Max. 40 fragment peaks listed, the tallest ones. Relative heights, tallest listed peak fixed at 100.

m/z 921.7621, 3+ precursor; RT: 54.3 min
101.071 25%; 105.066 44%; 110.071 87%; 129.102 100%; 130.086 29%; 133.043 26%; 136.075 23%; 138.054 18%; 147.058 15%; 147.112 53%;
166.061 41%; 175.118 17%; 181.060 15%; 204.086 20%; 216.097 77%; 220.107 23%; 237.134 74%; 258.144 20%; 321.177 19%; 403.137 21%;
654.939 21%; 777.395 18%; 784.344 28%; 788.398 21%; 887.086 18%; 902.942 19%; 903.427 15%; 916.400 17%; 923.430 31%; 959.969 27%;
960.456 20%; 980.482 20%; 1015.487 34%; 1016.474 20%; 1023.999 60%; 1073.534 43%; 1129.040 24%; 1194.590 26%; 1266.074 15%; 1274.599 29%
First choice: SQC[Carbamidomethyl]NQVQDDLVETEKNLEESKNR
P(correct): 90%
Error: -4.8 ppm
Protein match: Mitochondria-eating protein (SPATA18, Q8TC71)
Position in protein: 133-155
Observed mass: 2762.264 Da
Residues the ladder does not order: S1-Q2, N4-Q5, D8-L10, V11-N22
Ions assigned:
y1: 175.118
y13^2+: 788.398
y16^2+: 959.969
y17^2+: 1023.999
y18^2+: 1073.534
y20^2+: 1194.590
y21^2+: 1274.599
b2: 216.097
y17-NH3^2+: 1015.487
y19-NH3^2+: 1129.040
y21-NH3^2+: 1266.074
int QC[Carbamidomethyl]N: 403.137
immonium Q: 101.071
immonium C(cam): 133.043

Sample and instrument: The sample material stems from Homo sapiens. The sample: material: ejaculated spermatozoa. Proteins were cut into peptides with trypsin. Fragmented by HCD.